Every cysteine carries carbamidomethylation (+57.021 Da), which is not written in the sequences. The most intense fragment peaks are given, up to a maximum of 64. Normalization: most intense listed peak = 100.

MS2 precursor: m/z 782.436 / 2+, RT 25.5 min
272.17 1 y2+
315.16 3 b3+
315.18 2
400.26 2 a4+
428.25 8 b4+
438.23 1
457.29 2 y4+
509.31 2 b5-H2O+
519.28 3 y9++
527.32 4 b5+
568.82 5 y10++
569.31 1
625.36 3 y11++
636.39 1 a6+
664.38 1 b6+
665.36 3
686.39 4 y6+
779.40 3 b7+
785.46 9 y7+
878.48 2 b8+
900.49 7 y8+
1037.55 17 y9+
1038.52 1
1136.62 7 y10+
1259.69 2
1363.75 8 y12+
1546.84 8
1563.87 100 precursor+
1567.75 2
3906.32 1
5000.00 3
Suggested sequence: SINLVHDVQTGKPR (confidence 0.99)
Modified residues: none; Elemental formula: C67H114N22O21; Theoretical neutral mass: 1562.8529 Da; Matched intensity: 89%; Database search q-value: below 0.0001; Order not fixed by the main ion series: S1-I2, Q9-T10, G11-K12, P13-R14

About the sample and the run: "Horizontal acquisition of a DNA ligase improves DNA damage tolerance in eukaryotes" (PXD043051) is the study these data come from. Sampled organism(s): Adineta vaga. Sample details: material: whole animal soluble protein extract. The sample was digested using trypsin. Acquisition instrument: timsTOF Pro.